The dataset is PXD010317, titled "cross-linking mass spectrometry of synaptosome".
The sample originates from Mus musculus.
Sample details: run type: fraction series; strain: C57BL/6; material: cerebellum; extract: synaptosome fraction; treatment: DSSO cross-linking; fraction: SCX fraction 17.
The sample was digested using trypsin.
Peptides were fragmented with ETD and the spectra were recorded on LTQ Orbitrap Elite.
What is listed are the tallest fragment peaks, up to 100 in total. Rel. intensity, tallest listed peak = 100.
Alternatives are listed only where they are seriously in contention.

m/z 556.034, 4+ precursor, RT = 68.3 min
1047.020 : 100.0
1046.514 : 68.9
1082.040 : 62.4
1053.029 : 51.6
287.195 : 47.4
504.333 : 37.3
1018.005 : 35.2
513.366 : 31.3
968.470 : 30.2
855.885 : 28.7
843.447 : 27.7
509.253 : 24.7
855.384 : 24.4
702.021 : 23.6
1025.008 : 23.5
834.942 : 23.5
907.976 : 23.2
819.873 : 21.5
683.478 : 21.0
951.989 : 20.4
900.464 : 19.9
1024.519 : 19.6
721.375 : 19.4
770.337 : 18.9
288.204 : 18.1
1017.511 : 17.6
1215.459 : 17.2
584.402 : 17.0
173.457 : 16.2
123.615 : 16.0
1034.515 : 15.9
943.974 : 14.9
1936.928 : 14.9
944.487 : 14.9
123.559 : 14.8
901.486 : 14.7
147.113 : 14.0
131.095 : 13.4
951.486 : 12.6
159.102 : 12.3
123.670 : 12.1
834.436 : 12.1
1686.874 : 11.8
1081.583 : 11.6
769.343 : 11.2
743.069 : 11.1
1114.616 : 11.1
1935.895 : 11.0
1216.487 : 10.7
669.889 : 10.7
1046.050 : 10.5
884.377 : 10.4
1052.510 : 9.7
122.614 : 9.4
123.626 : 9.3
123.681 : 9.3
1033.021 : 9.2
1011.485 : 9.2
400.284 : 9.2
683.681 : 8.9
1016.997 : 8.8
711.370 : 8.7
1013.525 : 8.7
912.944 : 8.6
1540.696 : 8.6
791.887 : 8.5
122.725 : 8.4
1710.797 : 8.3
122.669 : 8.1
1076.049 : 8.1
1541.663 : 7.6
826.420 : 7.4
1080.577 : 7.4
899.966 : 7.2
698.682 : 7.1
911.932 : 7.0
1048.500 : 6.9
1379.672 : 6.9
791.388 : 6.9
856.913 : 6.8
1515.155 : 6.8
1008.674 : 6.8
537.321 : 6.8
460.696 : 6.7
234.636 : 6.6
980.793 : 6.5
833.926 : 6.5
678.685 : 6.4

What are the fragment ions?
y_1 +K = 147.113; z_1 +K = 131.095; z_2 +R = 287.195; z_3 +I = 400.284; z_4 +L = 513.366; z_5 +A = 584.402; z_6 +V = 683.478; z_9²⁺ +RPA = 504.333; z_12²⁺ +DES = 669.889; z_16²⁺ = 899.966; z_18²⁺ +FS = 1016.997; z_19²⁺ +A = 1052.510; z_19³⁺ = 702.021; c_7 = 769.343; c_8 +D = 884.377; c_11 +DES = 1215.459; c_14²⁺ +RPA = 770.337; c_15²⁺ +V = 819.873; c_16²⁺ +A = 855.384; c_17²⁺ +L = 911.932; c_18 +I = 1935.895; c_18²⁺ = 968.470; c_19²⁺ +R = 1046.514; z_2+H = 288.204; z_9+H = 1008.674; c_16²⁺ iso1 = 855.885; c_19²⁺ iso1 = 1047.020

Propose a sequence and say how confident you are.
  TAFSESEDDESRPAVALIRK (confidence 99%)

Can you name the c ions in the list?
c7, c8, c11, c14, c15, c16, c17, c18 and c19.

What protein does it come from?
E3 ubiquitin-protein ligase (Hectd1, F8WIE5), residues 948 to 967.

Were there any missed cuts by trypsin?
Cleavage was missed after R19, for a total of 1.

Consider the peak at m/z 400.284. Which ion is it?
The m/z 400.284 peak is z_3, meaning the last 3 residues (IRK), charge 1+.